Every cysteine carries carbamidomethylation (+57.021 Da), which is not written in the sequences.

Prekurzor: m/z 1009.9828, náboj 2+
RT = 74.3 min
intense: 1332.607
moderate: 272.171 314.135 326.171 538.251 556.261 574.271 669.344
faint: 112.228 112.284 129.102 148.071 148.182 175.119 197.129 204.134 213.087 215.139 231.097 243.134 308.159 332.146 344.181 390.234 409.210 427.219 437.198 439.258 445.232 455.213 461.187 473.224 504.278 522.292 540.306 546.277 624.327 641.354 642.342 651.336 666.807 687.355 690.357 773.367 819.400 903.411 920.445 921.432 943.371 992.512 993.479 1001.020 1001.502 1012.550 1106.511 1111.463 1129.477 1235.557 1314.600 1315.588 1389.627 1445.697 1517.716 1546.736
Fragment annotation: 204.134 = y2+; 390.234 = y4+; 504.278 = y5+; 690.357 = y6+; 819.400 = y7+; 920.445 = y8+; 1106.511 = y10+; 1235.557 = y11+; 1332.607 = y12+; 666.807 = y12++; 1445.697 = y13+; 1546.736 = y14+; 243.134 = b2+; 344.181 = b3+; 473.224 = b4+; 574.271 = b5+; 687.355 = b6+; 129.102 = y1-H2O+; 1314.600 = y12-H2O+; 1315.588 = y12-NH3+; 326.171 = b3-H2O+; 455.213 = b4-H2O+; 556.261 = b5-H2O+; 669.344 = b6-H2O+; 215.139 = a2+; 445.232 = a4+; 546.277 = a5+; 213.087 = int(TE-H2O); 231.097 = int(TE); 314.135 = int(TET-H2O); 332.146 = int(TET)
Top candidate: EITETLPEGETEWNSVGK (99%)
Mods: none; Chemical formula: C87H135N21O34; Calculated monoisotopic mass: 2017.9480 Da; Error: +1.5 ppm; Intensity explained: 72%; Organism: Bacteroides intestinalis

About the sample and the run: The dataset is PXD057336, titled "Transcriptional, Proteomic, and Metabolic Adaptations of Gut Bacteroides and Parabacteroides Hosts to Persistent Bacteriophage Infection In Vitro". Digest: trypsin. The fragmentation method was HCD, and the measurements were made on Orbitrap Exploris 480.